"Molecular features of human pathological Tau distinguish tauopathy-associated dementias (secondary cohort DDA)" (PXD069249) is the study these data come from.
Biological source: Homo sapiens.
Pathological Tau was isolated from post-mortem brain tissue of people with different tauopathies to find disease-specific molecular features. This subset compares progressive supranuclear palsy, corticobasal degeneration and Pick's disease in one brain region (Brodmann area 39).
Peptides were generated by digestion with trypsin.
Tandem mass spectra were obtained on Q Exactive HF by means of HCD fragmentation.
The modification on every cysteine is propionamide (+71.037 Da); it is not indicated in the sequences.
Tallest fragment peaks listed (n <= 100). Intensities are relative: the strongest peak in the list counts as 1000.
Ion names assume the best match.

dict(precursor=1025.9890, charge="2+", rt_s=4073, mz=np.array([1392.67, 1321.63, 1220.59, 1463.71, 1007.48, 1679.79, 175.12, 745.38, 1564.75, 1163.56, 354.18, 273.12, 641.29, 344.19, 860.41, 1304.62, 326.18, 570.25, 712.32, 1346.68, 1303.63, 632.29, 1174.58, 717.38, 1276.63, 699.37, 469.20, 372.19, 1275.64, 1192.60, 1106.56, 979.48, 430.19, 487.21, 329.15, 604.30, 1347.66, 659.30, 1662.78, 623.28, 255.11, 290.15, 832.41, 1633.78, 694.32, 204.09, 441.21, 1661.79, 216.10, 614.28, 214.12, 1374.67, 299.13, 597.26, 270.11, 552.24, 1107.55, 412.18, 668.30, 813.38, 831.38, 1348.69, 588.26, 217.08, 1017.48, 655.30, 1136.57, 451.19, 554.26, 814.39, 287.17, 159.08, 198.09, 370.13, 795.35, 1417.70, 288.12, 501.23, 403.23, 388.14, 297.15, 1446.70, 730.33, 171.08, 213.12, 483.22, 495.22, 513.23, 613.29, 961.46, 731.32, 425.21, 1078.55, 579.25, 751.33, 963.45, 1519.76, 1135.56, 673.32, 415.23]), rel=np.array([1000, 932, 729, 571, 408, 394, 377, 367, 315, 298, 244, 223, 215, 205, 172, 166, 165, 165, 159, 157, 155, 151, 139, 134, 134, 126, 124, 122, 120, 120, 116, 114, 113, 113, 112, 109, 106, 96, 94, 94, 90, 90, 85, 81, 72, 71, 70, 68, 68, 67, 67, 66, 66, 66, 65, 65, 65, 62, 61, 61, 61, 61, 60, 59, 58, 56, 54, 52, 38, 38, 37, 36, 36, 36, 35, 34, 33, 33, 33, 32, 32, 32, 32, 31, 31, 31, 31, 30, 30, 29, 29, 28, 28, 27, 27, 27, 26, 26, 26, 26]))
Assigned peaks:
1392.67 y13
1321.63 y12
1220.59 y11
1463.71 y14
1007.48 y8
1679.79 y16
175.12 y1
745.38 y6
1564.75 y15
1163.56 y10
354.18 b5-H2O
273.12 b4
641.29 b8-H2O
344.19 a5
860.41 y7
1304.62 y12-H2O M+1
570.25 b7-H2O
712.32 b9-H2O
1303.63 y12-H2O
632.29 y5
469.20 b6-H2O
372.19 b5
487.21 b6
329.15 int. GGVD
659.30 b8
255.11 b4-H2O
290.15 y2
216.10 b3
614.28 y5-H2O
214.12 int. GGV
1374.67 y13-H2O
270.11 int. DTA-H2O
813.38 b10-H2O
831.38 b10
588.26 b7
217.08 int. DT
1017.48 prec-NH3(2+)
159.08 b2
198.09 b3-H2O
288.12 int. DTA
403.23 y3
1446.70 y14-NH3
730.33 b9
Best hit: GTGGVDTAATGGVFDIS[Formyl]NLDR
Reliability: fairly confident
Molecular formula: C85H135N25O34
Calculated mass: 2049.9603 Da
Error: +1.5 ppm
Explained intensity: 70%
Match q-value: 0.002
Protein's organism: Homo sapiens
Observed mass: 2049.963 Da
Residues whose order the peaks leave open: G1-T2, G12-V13, S17-N18